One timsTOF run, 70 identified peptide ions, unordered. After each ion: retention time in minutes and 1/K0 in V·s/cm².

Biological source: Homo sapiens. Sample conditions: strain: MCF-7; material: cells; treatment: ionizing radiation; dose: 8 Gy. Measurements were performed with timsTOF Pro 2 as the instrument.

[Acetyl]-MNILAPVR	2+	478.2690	62.3	0.830
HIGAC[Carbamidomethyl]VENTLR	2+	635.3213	12.0	0.970
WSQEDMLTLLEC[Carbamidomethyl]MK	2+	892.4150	80.4	1.119
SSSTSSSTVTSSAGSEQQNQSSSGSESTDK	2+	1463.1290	5.9	1.271
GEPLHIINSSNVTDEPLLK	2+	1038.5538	48.0	1.221
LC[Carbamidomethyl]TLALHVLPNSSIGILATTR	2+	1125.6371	68.3	1.311
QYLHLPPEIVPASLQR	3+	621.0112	56.3	0.832
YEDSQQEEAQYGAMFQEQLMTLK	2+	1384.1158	71.3	1.346
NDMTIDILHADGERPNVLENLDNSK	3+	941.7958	57.9	1.055
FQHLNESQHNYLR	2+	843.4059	9.3	1.106
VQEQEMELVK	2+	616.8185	19.7	0.941
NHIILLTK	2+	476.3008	15.0	0.866
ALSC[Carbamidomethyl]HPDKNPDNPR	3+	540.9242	1.3	0.820
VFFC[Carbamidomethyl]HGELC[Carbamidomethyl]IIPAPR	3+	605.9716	54.7	0.921
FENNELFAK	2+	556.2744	23.7	0.920
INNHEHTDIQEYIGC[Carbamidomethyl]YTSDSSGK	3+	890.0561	30.5	0.996
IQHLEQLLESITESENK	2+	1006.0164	62.5	1.188
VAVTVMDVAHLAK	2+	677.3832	41.0	1.056
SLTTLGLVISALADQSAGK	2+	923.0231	83.0	1.212
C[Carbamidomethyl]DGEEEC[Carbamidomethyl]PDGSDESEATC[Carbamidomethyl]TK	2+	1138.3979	7.5	1.181
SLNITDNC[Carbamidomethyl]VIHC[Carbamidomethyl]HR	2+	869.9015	18.1	1.115
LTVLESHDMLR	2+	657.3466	28.6	0.991
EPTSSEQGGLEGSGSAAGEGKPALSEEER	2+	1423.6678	16.7	1.298
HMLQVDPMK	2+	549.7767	16.5	0.879
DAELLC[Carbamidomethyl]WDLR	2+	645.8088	62.5	0.933
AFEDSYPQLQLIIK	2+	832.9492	67.9	1.085
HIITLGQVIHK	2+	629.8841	23.0	0.979
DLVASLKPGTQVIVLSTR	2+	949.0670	58.0	1.190
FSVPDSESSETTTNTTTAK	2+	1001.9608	20.1	1.169
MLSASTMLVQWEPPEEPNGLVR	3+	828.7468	75.7	0.949
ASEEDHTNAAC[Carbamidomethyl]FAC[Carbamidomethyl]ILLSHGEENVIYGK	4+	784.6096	63.1	0.976
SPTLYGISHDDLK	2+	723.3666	26.3	1.054
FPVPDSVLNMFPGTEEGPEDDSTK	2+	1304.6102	79.2	1.327
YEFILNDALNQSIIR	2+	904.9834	73.9	1.129
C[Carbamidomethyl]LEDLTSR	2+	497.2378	15.2	0.846
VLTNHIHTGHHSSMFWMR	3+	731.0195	18.9	0.968
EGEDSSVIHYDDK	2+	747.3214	10.9	0.999
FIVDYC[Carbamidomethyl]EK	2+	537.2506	26.2	0.865
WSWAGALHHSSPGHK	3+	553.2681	13.3	0.819
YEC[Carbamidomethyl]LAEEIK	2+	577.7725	23.1	0.910
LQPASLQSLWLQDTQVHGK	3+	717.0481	54.3	0.939
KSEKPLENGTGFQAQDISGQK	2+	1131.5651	14.0	1.215
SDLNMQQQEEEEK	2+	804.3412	8.9	1.034
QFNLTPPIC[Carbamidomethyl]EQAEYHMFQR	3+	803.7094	57.5	1.002
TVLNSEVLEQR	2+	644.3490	26.8	0.961
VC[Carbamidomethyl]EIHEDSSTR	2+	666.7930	1.3	0.938
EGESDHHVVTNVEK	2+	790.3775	4.4	1.016
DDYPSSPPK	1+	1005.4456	7.6	1.167
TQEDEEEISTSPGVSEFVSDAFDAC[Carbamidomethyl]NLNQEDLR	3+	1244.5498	77.1	1.124
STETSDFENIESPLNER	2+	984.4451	43.3	1.133
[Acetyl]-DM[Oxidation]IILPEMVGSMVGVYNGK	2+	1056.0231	69.8	1.219
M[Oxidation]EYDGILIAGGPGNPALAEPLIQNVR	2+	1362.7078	76.4	1.353
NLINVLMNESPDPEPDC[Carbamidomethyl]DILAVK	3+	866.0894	80.1	0.975
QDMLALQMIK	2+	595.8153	51.7	0.906
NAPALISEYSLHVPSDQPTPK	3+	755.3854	47.3	0.920
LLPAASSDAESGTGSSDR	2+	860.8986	13.1	1.069
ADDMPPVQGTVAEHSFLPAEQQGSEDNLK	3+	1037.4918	48.0	1.053
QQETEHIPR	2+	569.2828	3.6	0.920
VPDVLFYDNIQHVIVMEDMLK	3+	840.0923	82.7	0.955
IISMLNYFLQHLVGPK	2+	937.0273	84.9	1.214
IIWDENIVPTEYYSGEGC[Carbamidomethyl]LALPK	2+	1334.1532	77.3	1.335
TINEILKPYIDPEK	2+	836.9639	48.2	1.119
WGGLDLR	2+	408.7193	32.4	0.789
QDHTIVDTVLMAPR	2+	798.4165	44.5	1.084
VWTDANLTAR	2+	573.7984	23.6	0.895
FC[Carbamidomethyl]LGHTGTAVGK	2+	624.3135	11.8	0.958
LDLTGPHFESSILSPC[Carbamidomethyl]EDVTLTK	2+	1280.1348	65.2	1.358
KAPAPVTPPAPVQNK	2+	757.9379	11.1	1.017
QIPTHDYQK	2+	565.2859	2.8	0.898
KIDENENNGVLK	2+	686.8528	6.8	0.978